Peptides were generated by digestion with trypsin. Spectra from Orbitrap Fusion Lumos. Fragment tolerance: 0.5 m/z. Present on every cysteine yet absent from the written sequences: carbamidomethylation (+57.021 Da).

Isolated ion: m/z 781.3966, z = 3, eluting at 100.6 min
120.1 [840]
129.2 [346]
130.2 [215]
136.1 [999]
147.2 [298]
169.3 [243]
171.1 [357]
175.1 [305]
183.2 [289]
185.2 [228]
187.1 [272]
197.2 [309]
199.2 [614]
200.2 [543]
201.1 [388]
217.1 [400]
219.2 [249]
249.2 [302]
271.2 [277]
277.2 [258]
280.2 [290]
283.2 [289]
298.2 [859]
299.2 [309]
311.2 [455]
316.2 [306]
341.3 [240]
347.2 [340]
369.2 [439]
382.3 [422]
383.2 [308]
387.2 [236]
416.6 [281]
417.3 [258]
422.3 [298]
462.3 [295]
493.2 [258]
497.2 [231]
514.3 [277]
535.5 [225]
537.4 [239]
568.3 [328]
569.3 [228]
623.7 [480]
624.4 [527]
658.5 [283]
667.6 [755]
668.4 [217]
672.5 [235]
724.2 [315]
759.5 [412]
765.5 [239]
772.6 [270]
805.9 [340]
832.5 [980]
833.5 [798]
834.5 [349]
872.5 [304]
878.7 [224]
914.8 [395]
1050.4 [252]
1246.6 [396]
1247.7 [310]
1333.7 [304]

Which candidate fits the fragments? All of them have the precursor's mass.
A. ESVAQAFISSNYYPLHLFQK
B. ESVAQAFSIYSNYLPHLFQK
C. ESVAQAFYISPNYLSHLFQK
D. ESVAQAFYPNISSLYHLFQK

Which one? C, ESVAQAFYISPNYLSHLFQK. Matching the b and y ions to the spectrum gives 10 for A, 12 for B, 17 for C and 11 for D.

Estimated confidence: secure
Peak assignments:
- 120.1: immonium F
- 129.2: y1-H2O
- 136.1: immonium Y
- 147.2: y1
- 217.1: b2
- 316.2: b3
- 369.2: b4-H2O
- 387.2: b4
- 416.6: y10+++
- 422.3: y3
- 497.2: b5-H2O
- 535.5: y4
- 537.4: y13+++
- 568.3: b6-H2O
- 623.7: y10++
- 658.5: y11-H2O++
- 667.6: y11++
- 672.5: y5
- 724.2: y12++
- 759.5: y6
- 805.9: y13++
- 872.5: y7
- 914.8: y15++
- 1246.6: y10
- 1247.7: y10 13C
- 1333.7: y11